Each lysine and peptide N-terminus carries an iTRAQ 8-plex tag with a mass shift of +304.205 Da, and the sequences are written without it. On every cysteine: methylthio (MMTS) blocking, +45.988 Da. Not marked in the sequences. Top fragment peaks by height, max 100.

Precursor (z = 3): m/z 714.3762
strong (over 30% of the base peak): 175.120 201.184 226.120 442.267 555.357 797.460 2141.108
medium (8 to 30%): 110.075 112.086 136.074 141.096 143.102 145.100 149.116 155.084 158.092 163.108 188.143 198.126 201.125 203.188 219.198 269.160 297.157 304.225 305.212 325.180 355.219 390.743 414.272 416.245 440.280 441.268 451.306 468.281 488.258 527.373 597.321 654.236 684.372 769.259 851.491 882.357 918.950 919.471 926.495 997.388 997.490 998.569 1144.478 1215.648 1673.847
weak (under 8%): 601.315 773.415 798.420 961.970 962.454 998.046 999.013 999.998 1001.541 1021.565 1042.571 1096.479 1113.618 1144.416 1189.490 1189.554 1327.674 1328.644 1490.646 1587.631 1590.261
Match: YESLELCRPVLQQGR
Estimated confidence: 90%
Modifications: only the fixed ones
Intensity explained: 21%
Bond coverage: 6 of 14
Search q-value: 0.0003
Taxon: Homo sapiens
Precursor neutral mass: 2140.107 Da
Stretches of unproven order: S3-E5, L6-R8, P9-L11, Q12-G14
Fragment annotation: y1+ +R (175.12) | y4+ +QQG (488.26) | y7+ +PVL (797.46) | y10+ +LCR (1215.65) | y14+ (1673.85) | b1+ +Y (468.28) | b2+ +E (597.32) | b5+ +SLE (926.50) | y1-NH3+ (158.09) | y11-NH3+ (1327.67) | b6-H2O+ (1021.57) | a1+ (440.28) | imm. R-NH3 (112.09) | imm. Y (136.07) | whole tag (305.21)

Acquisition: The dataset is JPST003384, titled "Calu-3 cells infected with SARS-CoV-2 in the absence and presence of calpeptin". Sample species: Homo sapiens. Sample conditions: strain: Calu-3; material: cells. Digested with trypsin. The instrument was TripleTOF 5600.